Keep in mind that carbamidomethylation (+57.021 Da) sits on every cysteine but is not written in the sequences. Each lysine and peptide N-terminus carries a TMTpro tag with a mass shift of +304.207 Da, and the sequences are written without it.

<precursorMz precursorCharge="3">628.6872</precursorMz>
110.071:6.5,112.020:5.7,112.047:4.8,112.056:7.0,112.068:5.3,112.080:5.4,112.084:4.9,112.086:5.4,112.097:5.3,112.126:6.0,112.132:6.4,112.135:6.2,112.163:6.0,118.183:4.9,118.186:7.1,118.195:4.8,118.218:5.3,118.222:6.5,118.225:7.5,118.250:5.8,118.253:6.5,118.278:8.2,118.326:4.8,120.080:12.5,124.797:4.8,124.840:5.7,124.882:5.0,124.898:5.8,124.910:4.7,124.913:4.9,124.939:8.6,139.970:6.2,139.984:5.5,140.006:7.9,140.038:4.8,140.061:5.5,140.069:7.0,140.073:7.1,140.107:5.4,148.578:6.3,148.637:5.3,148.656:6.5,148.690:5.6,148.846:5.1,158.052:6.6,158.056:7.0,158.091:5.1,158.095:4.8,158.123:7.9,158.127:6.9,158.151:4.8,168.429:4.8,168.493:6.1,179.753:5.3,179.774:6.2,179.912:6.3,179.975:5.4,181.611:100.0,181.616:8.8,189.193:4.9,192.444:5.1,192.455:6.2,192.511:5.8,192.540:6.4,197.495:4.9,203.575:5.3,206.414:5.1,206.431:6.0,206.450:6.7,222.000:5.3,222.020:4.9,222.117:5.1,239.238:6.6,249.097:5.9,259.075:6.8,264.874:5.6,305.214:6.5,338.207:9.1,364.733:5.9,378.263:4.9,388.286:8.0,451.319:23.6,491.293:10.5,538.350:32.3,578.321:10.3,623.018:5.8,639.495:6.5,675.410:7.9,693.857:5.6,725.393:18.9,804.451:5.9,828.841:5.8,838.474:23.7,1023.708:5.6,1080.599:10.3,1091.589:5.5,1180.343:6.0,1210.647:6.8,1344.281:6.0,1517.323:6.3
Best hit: WSFLLEEHSK
How sure: 0.99
Alternative assignments: none found
Mods: only the fixed ones
Backbone bonds with an ion: 8 of 9
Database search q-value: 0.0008
Organism: Homo sapiens
Measured neutral mass: 1883.040 Da
Fragment assignments: 451.319 y1; 538.350 y2; 675.410 y3; 338.207 y3++; 804.451 y4; 491.293 b1; 578.321 b2; 725.393 b3; 838.474 b4; 1080.599 b6; 110.071 immonium H; 120.080 immonium F; 305.214 intact tag

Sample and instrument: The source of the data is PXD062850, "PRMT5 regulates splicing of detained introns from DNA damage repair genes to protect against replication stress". Sample source (organism): Homo sapiens. The study asks why Merkel cell carcinoma cells are sensitive to PRMT5 inhibition. Cells were treated with a PRMT5 inhibitor for 4, 8 or 12 days and profiled by multiplexed TMT proteomics, alongside CRISPR screening and transcriptome analysis of detained intron splicing. Recorded for this sample: material: Merkel cell carcinoma cells. The protease used was trypsin. Instrument = Orbitrap Eclipse; fragmentation = HCD.